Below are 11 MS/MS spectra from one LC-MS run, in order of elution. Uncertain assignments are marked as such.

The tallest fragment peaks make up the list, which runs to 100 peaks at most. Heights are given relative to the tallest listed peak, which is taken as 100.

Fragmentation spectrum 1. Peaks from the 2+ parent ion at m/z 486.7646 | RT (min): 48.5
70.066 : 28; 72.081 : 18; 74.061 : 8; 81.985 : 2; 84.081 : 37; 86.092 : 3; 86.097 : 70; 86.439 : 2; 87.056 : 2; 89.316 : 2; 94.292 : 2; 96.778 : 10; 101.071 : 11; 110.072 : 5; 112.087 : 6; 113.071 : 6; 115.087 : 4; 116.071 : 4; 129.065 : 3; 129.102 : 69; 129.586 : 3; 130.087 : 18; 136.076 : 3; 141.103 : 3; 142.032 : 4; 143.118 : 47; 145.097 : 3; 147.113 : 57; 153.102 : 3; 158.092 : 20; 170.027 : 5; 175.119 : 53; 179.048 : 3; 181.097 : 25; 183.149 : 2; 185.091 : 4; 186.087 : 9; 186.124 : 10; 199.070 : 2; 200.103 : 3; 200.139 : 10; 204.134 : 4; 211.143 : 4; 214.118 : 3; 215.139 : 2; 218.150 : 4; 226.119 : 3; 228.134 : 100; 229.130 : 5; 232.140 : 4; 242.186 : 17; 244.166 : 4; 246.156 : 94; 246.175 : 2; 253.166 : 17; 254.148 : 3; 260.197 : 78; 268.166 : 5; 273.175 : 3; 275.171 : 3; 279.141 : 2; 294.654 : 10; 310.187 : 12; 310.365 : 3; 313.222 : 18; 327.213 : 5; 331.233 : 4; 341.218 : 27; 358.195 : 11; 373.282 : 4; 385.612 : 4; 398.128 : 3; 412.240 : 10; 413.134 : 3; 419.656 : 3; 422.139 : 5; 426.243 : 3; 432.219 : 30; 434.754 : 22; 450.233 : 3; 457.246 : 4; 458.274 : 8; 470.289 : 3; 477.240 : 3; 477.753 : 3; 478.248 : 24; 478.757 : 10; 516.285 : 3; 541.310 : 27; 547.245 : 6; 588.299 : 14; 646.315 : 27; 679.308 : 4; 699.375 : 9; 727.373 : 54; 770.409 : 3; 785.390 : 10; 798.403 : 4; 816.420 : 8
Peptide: [Carbamidomethyl]-IRVDGEAR
Confidence in the match: 0.55
Other contenders: none found
Assignments: 175.119 y_1 | 246.156 y_2 | 432.219 y_4 | 547.245 y_5 | 646.315 y_6 | 327.213 b_2 | 541.310 b_4 | 727.373 b_6 | 798.403 b_7 | 158.092 y_1-17 | 229.130 y_2-17 | 785.390 y_7-17 | 310.187 b_2-17 | 143.118 a_1 | 699.375 a_6 | 478.248 precursor-17^2 | 72.081 immonium V | 86.097 immonium L/I | 112.087 immonium R-17

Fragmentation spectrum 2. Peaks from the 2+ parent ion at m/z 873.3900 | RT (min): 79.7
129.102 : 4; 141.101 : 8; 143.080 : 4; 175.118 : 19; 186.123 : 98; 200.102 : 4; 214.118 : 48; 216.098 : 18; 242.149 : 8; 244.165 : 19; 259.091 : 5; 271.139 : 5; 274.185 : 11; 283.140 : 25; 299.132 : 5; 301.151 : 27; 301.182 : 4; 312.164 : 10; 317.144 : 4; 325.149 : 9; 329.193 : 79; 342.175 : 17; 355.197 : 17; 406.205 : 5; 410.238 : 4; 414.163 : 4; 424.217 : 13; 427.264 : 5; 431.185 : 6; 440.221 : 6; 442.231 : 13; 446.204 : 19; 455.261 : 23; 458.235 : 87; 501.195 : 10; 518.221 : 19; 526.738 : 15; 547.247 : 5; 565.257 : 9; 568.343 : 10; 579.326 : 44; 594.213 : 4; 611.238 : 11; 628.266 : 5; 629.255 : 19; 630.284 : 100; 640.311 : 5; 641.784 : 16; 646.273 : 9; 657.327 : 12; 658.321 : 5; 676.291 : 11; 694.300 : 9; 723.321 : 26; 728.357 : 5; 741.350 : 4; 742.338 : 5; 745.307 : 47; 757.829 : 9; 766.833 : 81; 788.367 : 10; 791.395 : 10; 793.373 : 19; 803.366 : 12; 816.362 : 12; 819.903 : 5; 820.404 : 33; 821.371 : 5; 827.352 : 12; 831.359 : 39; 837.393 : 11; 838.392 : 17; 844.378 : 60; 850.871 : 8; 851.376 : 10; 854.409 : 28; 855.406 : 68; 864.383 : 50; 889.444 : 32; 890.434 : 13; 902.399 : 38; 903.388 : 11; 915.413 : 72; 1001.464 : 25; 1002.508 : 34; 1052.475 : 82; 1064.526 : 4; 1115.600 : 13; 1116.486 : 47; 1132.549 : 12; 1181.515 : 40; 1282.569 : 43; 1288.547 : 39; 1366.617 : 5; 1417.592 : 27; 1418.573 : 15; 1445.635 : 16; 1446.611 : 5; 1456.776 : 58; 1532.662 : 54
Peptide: [Carbamidomethyl]-GVSYTEHAVDGDEPGR
Confidence in the match: 0.85
Other contenders: none found
Assignments: 175.118 y_1 | 329.193 y_3 | 458.235 y_4 | 630.284 y_6 | 745.307 y_7 | 844.378 y_8 | 915.413 y_9 | 1052.475 y_10 | 526.738 y_10^2 | 1181.515 y_11 | 1282.569 y_12 | 641.784 y_12^2 | 1445.635 y_13 | 723.321 y_13^2 | 1532.662 y_14 | 766.833 y_14^2 | 816.362 y_15^2 | 214.118 b_2 | 301.151 b_3 | 565.257 b_5 | 694.300 b_6 | 831.359 b_7 | 902.399 b_8 | 1001.464 b_9 | 1116.486 b_10 | 1288.547 b_12 | 1417.592 b_13 | 757.829 b_14^2 | 312.164 y_3-17 | 440.221 y_4-18 | 827.352 y_8-17 | 518.221 y_10-17^2 | 283.140 b_3-18 | 446.204 b_4-18 | 547.247 b_5-18 | 676.291 b_6-18 | 186.123 a_2 | 803.366 a_7 | 864.383 precursor-18^2

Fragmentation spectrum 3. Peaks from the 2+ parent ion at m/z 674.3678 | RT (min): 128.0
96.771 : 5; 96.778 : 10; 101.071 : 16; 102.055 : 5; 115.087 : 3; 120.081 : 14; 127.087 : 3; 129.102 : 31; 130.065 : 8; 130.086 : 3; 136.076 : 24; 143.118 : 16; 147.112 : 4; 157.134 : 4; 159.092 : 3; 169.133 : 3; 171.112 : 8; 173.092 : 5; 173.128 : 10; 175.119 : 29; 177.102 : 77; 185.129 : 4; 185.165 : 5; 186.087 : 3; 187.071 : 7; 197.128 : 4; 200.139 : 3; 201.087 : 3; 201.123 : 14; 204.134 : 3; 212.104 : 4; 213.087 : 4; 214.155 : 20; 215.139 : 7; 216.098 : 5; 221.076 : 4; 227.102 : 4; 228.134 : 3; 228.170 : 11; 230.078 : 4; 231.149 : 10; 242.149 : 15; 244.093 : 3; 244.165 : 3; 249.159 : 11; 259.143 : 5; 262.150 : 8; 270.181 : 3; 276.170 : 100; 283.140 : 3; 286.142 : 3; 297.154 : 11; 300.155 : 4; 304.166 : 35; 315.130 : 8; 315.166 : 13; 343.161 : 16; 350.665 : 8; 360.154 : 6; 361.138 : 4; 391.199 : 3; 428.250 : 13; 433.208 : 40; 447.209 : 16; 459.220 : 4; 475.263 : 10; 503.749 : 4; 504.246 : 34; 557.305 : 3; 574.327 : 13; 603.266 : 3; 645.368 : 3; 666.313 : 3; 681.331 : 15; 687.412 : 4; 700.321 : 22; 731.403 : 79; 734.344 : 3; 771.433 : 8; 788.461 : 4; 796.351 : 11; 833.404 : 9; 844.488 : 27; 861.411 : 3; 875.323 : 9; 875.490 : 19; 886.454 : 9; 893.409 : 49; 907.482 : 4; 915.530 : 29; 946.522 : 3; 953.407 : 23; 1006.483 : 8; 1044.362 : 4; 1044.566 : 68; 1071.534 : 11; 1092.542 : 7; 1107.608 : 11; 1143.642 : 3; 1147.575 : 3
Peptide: [Carbamidomethyl]-FVEALGPTVTTR
Confidence in the match: 0.90
Other contenders: none found
Assignments: 175.119 y_1 | 276.170 y_2 | 731.403 y_7 | 844.488 y_8 | 915.530 y_9 | 1044.566 y_10 | 1143.642 y_11 | 304.166 b_2 | 433.208 b_3 | 504.246 b_4 | 259.143 y_2-17 | 177.102 a_1 | 143.118 internal LG-28 | 157.134 internal AL-28 | 171.112 internal LG | 173.092 internal EA-28 | 173.128 internal TV-28 | 185.129 internal AL | 201.087 internal EA | 201.123 internal TV | 242.149 internal ALG | 300.155 internal VEA | 102.055 immonium E | 120.081 immonium F

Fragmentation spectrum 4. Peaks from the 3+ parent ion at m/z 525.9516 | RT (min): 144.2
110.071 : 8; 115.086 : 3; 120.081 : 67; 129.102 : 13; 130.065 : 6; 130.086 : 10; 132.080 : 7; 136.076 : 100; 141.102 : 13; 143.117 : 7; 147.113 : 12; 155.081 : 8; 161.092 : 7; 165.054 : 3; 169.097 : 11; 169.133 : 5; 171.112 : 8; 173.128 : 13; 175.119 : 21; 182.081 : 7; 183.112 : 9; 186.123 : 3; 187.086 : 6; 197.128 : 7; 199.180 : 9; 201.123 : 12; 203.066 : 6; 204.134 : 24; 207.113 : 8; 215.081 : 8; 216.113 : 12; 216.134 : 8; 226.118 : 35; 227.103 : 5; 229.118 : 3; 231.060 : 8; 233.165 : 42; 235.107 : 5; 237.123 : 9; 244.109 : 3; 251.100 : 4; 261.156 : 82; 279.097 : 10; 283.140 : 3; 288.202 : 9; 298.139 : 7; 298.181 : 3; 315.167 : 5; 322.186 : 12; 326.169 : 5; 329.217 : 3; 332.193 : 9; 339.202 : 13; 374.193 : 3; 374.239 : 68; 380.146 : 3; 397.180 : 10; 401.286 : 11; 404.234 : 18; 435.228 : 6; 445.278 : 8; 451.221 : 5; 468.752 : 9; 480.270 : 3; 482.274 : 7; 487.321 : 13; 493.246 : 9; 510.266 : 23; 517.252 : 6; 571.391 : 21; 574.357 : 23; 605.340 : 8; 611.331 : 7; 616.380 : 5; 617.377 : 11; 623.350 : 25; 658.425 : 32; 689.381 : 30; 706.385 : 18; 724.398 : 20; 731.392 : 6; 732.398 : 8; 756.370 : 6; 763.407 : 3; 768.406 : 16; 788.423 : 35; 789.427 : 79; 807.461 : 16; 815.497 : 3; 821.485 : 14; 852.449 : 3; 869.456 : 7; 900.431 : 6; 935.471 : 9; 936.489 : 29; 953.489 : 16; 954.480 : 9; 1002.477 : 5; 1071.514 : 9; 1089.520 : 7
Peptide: no reliable match

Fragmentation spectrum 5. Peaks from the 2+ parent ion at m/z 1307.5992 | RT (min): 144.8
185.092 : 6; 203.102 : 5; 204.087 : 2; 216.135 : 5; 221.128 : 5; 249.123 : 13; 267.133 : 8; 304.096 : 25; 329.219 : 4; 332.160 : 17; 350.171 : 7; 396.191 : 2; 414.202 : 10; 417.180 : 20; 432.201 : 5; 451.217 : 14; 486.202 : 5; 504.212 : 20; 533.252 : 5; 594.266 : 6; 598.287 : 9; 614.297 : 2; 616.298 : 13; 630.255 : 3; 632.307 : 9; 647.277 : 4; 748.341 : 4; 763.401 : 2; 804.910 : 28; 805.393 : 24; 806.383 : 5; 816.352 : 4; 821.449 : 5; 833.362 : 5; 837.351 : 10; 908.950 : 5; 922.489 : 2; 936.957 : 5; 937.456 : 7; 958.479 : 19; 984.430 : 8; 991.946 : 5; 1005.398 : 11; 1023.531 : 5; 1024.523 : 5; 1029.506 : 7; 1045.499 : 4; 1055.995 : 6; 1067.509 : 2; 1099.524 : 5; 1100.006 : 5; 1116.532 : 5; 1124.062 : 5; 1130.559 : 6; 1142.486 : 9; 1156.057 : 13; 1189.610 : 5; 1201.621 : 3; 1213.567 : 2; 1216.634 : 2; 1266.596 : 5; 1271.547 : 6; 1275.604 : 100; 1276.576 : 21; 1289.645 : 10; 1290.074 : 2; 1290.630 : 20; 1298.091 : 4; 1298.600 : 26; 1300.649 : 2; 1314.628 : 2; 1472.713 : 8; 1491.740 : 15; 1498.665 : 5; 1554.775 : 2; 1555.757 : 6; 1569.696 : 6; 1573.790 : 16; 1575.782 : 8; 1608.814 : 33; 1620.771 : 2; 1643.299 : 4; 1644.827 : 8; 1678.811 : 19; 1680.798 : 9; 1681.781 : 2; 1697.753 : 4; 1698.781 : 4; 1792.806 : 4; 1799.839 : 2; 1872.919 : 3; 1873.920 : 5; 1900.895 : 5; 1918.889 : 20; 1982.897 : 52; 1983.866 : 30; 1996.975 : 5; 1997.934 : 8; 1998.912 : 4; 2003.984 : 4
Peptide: [Carbamidomethyl]-MDLSKPSTQANLESAFGGESM[Oxidation]ANR
Confidence in the match: 0.40
Other contenders: M[Carbamidomethyl]DLSKPSTQANLESAFGGESM[Oxidation]ANR (0.30)
These differ only in where the modification sits.
Assignments for the first candidate: 594.266 y_5 | 837.351 y_8 | 1142.486 y_11 | 1498.665 y_14 | 1569.696 y_15 | 1697.753 y_16 | 1982.897 y_19 | 991.946 y_19^2 | 1055.995 y_20^2 | 1156.057 y_22^2 | 1213.567 y_23^2 | 304.096 b_2 | 417.180 b_3 | 504.212 b_4 | 632.307 b_5 | 1045.499 b_9 | 1116.532 b_10 | 1472.713 b_13 | 1918.889 y_19-64 | 486.202 b_4-18 | 614.297 b_5-18 | 1275.604 precursor-64^2 | 1298.600 precursor-18^2 | 329.219 internal LSK

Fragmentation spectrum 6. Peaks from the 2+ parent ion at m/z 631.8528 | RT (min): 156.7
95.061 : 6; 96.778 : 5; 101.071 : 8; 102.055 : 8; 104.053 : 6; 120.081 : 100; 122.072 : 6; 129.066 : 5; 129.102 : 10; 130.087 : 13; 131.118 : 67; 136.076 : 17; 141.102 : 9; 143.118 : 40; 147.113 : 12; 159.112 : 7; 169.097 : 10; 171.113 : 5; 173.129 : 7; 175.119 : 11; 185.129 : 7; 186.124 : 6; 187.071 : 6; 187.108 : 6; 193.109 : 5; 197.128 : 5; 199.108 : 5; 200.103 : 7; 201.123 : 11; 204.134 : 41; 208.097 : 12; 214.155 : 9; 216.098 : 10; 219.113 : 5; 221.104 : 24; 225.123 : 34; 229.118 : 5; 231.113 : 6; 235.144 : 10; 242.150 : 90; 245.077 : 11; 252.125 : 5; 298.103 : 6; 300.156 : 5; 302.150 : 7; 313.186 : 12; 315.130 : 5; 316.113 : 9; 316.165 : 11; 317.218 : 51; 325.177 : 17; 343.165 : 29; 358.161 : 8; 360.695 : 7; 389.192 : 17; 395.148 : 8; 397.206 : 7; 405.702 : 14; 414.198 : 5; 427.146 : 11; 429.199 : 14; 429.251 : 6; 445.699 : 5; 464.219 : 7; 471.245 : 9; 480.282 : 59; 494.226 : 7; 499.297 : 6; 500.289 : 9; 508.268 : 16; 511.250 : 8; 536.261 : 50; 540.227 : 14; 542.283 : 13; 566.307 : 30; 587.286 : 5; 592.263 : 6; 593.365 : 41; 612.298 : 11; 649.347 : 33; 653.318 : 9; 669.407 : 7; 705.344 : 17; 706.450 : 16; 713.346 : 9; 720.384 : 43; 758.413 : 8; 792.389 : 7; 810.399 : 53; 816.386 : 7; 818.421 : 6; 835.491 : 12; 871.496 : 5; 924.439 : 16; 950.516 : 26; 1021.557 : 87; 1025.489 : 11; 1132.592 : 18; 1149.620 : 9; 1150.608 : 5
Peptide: no reliable match

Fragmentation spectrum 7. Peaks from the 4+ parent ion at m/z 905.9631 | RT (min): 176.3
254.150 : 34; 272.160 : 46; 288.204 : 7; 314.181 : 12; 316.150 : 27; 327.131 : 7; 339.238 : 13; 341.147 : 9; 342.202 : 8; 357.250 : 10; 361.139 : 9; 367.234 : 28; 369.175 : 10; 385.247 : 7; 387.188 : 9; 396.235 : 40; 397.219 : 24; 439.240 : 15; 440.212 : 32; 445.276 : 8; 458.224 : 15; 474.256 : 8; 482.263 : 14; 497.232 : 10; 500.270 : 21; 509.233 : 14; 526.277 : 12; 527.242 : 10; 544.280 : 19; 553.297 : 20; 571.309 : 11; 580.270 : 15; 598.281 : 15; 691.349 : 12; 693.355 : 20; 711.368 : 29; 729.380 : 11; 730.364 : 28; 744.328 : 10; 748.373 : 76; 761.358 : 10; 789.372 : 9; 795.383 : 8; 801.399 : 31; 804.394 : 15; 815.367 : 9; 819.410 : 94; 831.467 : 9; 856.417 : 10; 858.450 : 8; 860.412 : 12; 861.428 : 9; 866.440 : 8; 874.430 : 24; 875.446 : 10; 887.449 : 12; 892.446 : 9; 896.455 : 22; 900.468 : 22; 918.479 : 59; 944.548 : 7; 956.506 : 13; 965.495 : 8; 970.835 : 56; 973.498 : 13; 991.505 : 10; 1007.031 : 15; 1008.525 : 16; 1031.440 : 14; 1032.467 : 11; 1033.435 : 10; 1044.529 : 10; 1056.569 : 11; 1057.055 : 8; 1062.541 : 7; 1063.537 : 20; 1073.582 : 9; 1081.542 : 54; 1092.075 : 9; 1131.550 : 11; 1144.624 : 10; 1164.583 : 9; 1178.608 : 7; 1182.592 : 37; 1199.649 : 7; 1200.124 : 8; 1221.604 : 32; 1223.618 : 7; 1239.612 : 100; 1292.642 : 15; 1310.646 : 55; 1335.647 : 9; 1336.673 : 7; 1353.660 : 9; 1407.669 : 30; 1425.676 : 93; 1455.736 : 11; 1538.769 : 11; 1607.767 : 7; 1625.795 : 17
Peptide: GGPESVALPASEQSQAVTPVKVEEVDADLEDLK[Carbamidomethyl]R
Confidence in the match: 0.05
Other contenders: GGPESVALPASEQSQAVTPVKVEEVDADLE[Carbamidomethyl]DLKR (0.05); GGPESVALPASEQSQAVTPVKVEEVDAD[Carbamidomethyl]LEDLKR (0.05); GGPESVALPASEQSQAVTPVKVEEVDADLED[Carbamidomethyl]LKR (0.05)
These differ only in where the modification sits.
Assignments for the first candidate: 1131.550 y_9 | 858.450 y_14^2 | 956.506 y_16^2 | 1007.031 y_17^2 | 1056.569 y_18^2 | 1092.075 y_19^2 | 1199.649 y_21^2 | 1455.736 y_26^2 | 970.835 y_26^3 | 1008.525 y_27^3 | 341.147 b_4 | 527.242 b_6 | 598.281 b_7 | 711.368 b_8 | 1310.646 b_14 | 571.309 y_4-17 | 1538.769 y_28-18^2 | 509.233 b_6-18 | 580.270 b_7-18 | 693.355 b_8-18

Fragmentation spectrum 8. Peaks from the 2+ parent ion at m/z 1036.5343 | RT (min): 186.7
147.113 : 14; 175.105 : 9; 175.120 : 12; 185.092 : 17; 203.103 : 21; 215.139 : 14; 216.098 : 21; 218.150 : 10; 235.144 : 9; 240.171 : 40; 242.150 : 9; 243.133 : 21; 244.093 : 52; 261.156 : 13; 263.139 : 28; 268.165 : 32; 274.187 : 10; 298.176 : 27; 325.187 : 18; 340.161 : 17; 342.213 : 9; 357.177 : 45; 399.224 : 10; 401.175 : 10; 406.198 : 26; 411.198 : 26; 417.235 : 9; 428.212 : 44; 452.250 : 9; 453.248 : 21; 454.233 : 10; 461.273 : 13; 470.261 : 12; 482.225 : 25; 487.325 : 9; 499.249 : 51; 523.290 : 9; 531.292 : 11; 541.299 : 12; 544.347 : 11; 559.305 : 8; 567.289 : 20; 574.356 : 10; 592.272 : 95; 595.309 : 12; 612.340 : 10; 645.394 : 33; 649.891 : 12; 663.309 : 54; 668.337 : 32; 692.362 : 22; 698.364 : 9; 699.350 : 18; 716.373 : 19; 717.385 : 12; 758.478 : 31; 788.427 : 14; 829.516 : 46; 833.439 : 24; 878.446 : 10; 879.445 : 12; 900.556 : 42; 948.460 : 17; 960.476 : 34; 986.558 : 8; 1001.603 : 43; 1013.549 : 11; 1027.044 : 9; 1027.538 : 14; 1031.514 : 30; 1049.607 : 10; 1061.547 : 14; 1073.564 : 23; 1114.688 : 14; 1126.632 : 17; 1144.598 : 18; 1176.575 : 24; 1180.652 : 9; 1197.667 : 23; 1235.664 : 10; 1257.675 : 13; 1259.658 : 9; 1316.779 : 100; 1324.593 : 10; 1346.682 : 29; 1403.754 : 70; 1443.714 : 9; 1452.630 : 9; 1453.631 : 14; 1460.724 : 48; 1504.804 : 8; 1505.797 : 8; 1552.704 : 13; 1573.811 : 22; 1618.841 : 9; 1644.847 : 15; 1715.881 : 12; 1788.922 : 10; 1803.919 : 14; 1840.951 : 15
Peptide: [Carbamidomethyl]-GEIAAINGLDLDGSDLSLNK
Confidence in the match: 0.65
Other contenders: GE[Carbamidomethyl]IAAINGLDLDGSDLSLNK (0.05)
These differ only in where the modification sits.
Assignments for the first candidate: 147.113 y_1 | 261.156 y_2 | 461.273 y_4 | 574.356 y_5 | 833.439 y_8 | 948.460 y_9 | 1061.547 y_10 | 1176.575 y_11 | 1346.682 y_13 | 1460.724 y_14 | 1573.811 y_15 | 1644.847 y_16 | 1715.881 y_17 | 244.093 b_2 | 357.177 b_3 | 428.212 b_4 | 499.249 b_5 | 612.340 b_6 | 216.098 a_2 | 399.224 internal GLDL

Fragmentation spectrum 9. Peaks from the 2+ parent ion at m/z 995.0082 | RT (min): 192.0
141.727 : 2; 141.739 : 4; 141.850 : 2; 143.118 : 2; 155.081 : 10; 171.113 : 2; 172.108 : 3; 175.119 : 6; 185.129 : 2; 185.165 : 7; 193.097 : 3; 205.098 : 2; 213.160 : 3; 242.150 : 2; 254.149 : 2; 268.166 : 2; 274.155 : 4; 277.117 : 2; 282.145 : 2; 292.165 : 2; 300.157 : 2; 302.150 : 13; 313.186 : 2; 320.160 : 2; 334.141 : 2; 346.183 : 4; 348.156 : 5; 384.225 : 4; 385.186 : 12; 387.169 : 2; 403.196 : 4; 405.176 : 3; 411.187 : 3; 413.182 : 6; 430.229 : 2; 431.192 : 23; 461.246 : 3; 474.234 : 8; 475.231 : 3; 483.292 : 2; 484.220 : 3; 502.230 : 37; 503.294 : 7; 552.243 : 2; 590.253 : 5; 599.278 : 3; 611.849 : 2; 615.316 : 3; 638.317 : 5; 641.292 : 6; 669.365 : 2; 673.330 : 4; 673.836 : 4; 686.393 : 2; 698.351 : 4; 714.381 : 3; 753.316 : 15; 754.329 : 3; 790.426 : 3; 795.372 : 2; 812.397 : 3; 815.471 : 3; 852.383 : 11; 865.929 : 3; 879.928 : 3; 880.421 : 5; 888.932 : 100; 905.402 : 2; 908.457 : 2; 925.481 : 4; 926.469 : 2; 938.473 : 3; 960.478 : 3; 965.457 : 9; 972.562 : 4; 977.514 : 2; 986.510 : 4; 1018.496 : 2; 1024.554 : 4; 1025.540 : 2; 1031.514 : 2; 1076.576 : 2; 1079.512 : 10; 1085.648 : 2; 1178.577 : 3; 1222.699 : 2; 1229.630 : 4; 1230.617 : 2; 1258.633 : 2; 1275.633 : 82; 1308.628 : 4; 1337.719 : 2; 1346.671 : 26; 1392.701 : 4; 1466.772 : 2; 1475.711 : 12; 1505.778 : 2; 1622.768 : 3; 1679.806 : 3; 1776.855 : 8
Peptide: LVPGFEAPVNLVYS[Formyl]EGNR
Confidence in the match: 0.90
Other contenders: none found
Assignments: 175.119 y_1 | 346.183 y_3 | 590.253 y_5 | 753.316 y_6 | 852.383 y_7 | 1079.512 y_9 | 1178.577 y_10 | 1275.633 y_11 | 638.317 y_11^2 | 1346.671 y_12 | 673.836 y_12^2 | 1475.711 y_13 | 1622.768 y_14 | 1679.806 y_15 | 1776.855 y_16 | 888.932 y_16^2 | 938.473 y_17^2 | 213.160 b_2 | 714.381 b_7 | 1024.554 b_10 | 879.928 y_16-18^2 | 880.421 y_16-17^2 | 185.165 a_2 | 155.081 internal PG | 205.098 internal GF | 254.149 internal VPG | 268.166 internal APV | 277.117 internal FE | 302.150 internal PGF | 334.141 internal GFE | 348.156 internal FEA | 405.176 internal GFEA | 431.192 internal PGFE | 502.230 internal PGFEA | 599.278 internal PGFEAP

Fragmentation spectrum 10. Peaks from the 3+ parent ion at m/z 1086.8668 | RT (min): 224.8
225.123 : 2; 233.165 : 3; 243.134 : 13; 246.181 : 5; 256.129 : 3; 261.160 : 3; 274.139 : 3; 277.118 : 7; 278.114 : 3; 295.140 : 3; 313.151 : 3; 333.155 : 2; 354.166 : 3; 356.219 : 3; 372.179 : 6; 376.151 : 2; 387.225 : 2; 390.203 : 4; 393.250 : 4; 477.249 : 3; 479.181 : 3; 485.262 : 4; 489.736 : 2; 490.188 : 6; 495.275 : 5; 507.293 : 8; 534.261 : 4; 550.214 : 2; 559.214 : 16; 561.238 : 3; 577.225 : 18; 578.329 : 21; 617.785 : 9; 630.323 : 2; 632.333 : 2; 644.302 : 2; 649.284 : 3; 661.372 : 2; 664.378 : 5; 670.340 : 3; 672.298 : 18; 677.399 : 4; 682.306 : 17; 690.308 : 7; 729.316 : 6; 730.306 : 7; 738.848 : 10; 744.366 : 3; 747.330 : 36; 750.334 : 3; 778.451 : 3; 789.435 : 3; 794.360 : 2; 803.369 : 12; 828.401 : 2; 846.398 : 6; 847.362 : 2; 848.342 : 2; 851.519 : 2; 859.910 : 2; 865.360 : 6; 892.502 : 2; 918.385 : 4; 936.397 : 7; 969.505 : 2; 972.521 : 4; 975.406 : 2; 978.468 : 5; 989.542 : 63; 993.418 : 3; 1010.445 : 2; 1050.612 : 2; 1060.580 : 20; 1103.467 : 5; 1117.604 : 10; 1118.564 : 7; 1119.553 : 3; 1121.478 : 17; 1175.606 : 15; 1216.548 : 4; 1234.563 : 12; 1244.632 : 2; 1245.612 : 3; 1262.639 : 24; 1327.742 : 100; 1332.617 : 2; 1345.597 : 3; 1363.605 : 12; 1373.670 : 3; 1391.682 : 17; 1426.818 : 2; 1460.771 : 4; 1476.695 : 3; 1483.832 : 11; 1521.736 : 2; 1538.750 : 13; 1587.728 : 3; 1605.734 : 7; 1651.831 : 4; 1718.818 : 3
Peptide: TTALM[Oxidation]DTDAGQIELELFESDAPNTVANFVK via the M+2 peak
Confidence in the match: 0.90
Other contenders: none found
Assignments: 246.181 y_2 | 393.250 y_3 | 507.293 y_4 | 578.329 y_5 | 677.399 y_6 | 778.451 y_7 | 989.542 y_9 | 495.275 y_9^2 | 1060.580 y_10 | 1175.606 y_11 | 1262.639 y_12 | 1391.682 y_13 | 1538.750 y_14 | 1651.831 y_15 | 274.139 b_3 | 387.225 b_4 | 534.261 b_5 | 649.284 b_6 | 750.334 b_7 | 865.360 b_8 | 936.397 b_9 | 993.418 b_10 | 1121.478 b_11 | 1234.563 b_12 | 1363.605 b_13 | 1476.695 b_14 | 1605.734 b_15 | 1718.818 b_16 | 972.521 y_9-17 | 1244.632 y_12-18 | 1245.612 y_12-17 | 1373.670 y_13-18 | 1521.736 y_14-17 | 256.129 b_3-18 | 918.385 b_9-18 | 975.406 b_10-18 | 1103.467 b_11-18 | 1216.548 b_12-18 | 1345.597 b_13-18 | 1587.728 b_15-18 | 225.123 internal IE-18 | 233.165 internal LF-28 | 243.134 internal IE | 261.160 internal LF | 277.118 internal FE | 295.140 internal PNT-18 | 313.151 internal PNT | 333.155 internal ANF | 354.166 internal ELE-18 | 356.219 internal IEL | 372.179 internal ELE | 376.151 internal LM[Oxidation]D | 390.203 internal ELF | 479.181 internal FESD | 485.262 internal IELE

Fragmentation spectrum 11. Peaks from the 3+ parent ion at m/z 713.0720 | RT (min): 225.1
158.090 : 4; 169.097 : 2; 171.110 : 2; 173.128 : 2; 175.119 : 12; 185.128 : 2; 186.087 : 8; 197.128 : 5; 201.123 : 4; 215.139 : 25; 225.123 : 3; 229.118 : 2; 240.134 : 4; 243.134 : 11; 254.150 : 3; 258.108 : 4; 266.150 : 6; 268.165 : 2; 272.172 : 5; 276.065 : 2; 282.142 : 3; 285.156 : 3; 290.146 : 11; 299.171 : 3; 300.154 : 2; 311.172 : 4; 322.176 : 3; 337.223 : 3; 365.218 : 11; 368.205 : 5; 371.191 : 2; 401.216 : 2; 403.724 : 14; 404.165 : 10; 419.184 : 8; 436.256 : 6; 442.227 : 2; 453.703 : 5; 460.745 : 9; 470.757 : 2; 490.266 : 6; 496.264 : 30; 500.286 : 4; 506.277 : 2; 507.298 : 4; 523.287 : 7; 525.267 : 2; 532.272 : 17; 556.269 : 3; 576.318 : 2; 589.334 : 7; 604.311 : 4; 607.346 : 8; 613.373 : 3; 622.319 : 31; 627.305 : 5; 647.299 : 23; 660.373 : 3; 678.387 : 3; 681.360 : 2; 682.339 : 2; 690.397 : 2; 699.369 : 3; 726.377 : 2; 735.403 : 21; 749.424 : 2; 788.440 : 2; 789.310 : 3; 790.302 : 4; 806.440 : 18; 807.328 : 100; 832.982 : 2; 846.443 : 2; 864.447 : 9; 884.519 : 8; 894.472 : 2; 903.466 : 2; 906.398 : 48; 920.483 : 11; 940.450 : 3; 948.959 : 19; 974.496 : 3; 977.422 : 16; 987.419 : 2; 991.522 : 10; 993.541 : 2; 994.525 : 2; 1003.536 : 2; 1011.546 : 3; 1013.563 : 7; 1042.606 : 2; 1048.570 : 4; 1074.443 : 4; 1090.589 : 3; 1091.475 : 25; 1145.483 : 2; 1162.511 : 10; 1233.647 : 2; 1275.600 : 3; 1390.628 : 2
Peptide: [Carbamidomethyl]-QLLTEGLQAIEGITLVEPR
Confidence in the match: 0.40
Other contenders: none found
Assignments: 175.119 y_1 | 272.172 y_2 | 401.216 y_3 | 500.286 y_4 | 884.519 y_8 | 1013.563 y_9 | 186.087 b_1 | 299.171 b_2 | 699.369 b_6 | 1011.546 b_9 | 282.142 b_2-17 | 681.360 b_6-18 | 682.339 b_6-17 | 993.541 b_9-18 | 994.525 b_9-17 | 158.090 a_1

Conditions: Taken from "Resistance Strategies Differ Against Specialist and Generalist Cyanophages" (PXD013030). The proteins had been digested by trypsin. MS/MS on Q Exactive, fragmentation by HCD.